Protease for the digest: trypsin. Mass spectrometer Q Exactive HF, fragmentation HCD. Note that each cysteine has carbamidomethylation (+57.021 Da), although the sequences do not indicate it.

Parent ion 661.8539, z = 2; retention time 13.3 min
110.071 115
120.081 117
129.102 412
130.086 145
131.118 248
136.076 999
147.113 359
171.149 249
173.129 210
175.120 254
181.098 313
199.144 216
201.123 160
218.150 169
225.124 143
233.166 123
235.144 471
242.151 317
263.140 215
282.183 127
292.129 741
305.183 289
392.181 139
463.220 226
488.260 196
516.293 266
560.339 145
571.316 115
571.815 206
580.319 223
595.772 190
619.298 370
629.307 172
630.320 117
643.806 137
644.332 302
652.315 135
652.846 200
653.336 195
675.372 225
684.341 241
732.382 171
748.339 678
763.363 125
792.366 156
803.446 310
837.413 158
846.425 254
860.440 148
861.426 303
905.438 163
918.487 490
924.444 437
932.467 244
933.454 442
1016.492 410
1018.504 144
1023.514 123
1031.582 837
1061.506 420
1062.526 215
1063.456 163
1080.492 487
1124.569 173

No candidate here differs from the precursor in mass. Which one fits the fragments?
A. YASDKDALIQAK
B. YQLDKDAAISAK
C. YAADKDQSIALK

Final answer: B, YQLDKDAAISAK. How many b and y ions does each candidate match? 3 for A, 12 for B and 3 for C.

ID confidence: confident
Peak annotations: Y immonium at 136.076 | y10 at 1031.582 | b2 at 292.129 | y9 at 918.487 | y1-H2O at 129.102 | y1 at 147.113 | y3 at 305.183 | y10++ at 516.293 | y7 at 675.372 | y11++ at 580.319 | prec-H2O++ at 652.846 | prec-NH3++ at 653.336 | y2 at 218.150 | b8 at 905.438 | y2-NH3 at 201.123 | y6 at 560.339 | y1-NH3 at 130.086 | b6 at 763.363 | b5-H2O at 630.320 | y11-H2O++ at 571.316
Likely also present: YVEAIGGM[Oxidation]SPQR [z=2] - y1 at 175.120 | b2 at 263.140 | b3 at 392.181 | b4 at 463.220 | y7 at 748.339 | y8 at 861.426 | y9 at 932.467 | y10 at 1061.506